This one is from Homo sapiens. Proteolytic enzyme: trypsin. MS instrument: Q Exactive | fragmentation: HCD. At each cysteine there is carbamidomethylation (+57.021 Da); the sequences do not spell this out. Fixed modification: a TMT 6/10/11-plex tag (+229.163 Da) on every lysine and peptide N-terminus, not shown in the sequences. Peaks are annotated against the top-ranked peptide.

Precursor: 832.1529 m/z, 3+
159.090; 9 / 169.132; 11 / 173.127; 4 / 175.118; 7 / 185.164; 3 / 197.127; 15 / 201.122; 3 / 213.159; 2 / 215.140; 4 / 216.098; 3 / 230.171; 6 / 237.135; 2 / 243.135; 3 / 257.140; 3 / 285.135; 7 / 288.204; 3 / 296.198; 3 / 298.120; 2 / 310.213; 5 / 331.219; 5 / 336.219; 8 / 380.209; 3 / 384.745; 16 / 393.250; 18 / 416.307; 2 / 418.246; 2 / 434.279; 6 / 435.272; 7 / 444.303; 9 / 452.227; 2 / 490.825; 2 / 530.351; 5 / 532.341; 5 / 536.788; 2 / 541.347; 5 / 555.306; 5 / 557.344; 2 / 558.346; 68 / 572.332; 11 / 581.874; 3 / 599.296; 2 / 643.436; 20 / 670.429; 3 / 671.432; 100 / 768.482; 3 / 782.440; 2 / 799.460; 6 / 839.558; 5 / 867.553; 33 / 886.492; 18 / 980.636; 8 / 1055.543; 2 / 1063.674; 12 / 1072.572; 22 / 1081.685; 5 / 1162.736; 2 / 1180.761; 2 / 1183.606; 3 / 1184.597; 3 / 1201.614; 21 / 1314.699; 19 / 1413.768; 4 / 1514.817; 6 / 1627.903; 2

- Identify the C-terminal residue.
  Arginine (R)

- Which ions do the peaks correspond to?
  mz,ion
671.432,b4+
558.346,b3+
867.553,b6+
1072.572,y8+
1201.614,y9+
643.436,a4+
1314.699,y10+
886.492,y7+
197.127,int(PV)
1063.674,b8-H2O+
572.332,y4+
169.132,int(PV-CO)
444.303,b2+
159.090,Imm-W
980.636,b7+
435.272,y3+
175.118,y1+
285.135,int(HF)
799.460,y6+
1514.817,y12+
230.171,intact tag
555.306,y4-NH3+
331.219,b1+
310.213,int(IPV)
1081.685,b8+
839.558,a6+
530.351,a3+
1413.768,y11+
215.140,int(LT)
173.127,int(TV-CO)
288.204,y2+
768.482,b5+
1184.597,y9-NH3+
243.135,int(IE)
257.140,int(HF-CO)
1183.606,y9-H2O+
201.122,int(TV)
185.164,int(VL-CO)
216.098,int(SQ)
452.227,int(SQVH)
1162.736,b9-H2O+
1627.903,y13+
1180.761,b9+
237.135,int(VH)
1055.543,y8-NH3+
418.246,y3-NH3+
536.788,y8++
782.440,y6-NH3+
213.159,int(VL)
416.307,a2+

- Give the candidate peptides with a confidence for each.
  TLNIPVLTVIEWSQVHFLR
Confidence: 99%

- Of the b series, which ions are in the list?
  b1, b2, b3, b4, b5, b6, b7, b8 and b9.

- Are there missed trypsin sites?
  No, none.

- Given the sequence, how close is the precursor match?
  theoretical_mz=832.1510; error=+2.3 ppm.